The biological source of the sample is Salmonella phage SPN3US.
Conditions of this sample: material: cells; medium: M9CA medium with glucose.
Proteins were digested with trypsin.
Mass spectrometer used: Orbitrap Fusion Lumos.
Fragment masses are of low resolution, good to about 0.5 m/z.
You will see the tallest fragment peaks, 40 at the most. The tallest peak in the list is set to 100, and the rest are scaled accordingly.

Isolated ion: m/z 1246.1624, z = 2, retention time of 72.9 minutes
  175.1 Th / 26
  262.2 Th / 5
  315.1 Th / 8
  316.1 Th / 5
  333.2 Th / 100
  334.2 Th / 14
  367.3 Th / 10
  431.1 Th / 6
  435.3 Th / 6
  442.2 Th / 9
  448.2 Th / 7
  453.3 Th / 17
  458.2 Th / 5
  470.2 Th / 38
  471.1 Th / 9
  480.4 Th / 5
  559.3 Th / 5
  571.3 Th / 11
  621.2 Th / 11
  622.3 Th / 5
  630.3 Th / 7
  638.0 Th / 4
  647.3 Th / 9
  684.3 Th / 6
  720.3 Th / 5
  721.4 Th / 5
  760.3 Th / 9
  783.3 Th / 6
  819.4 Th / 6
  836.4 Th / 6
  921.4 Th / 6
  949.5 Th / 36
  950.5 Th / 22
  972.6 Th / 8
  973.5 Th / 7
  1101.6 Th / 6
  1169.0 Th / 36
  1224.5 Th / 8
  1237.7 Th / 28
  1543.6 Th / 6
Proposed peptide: (+26.02)-EGTRPAVVIPTNEELVIAQDASR - 0.85
PTMs: an acetaldehyde adduct on the N-terminus; Theoretical neutral mass: 2490.3078 Da; Precursor error: +1.0 ppm; Cleavages seen: 12 of 22; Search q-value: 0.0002; Observed mass: 2490.310 Da; Stretches of unproven order: G2-R4, P5-V8, P10-E13, L15-V16, A18-Q19
Fragment ions: 175.1 = y1 | 262.2 = y2 | 333.2 = y3 | 448.2 = y4 | 647.3 = y6 | 760.3 = y7 | 972.6 = y9 | 1101.6 = y10 | 1169.0 = y22++ | 470.2 = b4 | 836.4 = b8 | 949.5 = b9 | 315.1 = y3-H2O | 431.1 = y4-NH3 | 559.3 = y5-NH3 | 630.3 = y6-NH3 | 453.3 = b4-NH3 | 621.2 = b6-NH3 | 720.3 = b7-NH3 | 819.4 = b8-NH3 | 442.2 = a4 | 921.4 = a9 | 471.1 = b4 iso1 | 622.3 = b6-NH3 iso1 | 950.5 = b9 iso1